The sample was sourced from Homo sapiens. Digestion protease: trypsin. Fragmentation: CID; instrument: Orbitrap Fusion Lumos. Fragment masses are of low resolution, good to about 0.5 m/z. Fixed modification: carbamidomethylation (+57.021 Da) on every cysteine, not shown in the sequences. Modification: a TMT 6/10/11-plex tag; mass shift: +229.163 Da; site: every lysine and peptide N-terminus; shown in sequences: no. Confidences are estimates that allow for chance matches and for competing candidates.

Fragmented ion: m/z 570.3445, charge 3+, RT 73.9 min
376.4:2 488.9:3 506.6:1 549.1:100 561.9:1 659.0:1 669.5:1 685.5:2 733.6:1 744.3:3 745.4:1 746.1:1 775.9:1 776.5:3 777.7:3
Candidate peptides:
  YLQSVRPLM(+15.99)K | probable
Formula: C72[13C]8H135N17[15N]2O19S; Mass error: +0.3 ppm; Explained intensity: 2%; Backbone bonds with an ion: 1 of 9; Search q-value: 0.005; From protein: Carnitine O-palmitoyltransferase 1, liver isoform (CPT1A, P50416); Location: 186-195; Organism: Homo sapiens; Observed mass: 1708.012 Da
What each peak is:
376.4 2 ?
488.9 3 b6++
506.6 1 ?
549.1 100 ?
561.9 1 ?
659.0 1 ?
669.5 1 ?
685.5 2 ?
733.6 1 ?
744.3 3 ?
745.4 1 ?
746.1 1 ?
775.9 1 ?
776.5 3 ?
777.7 3 ?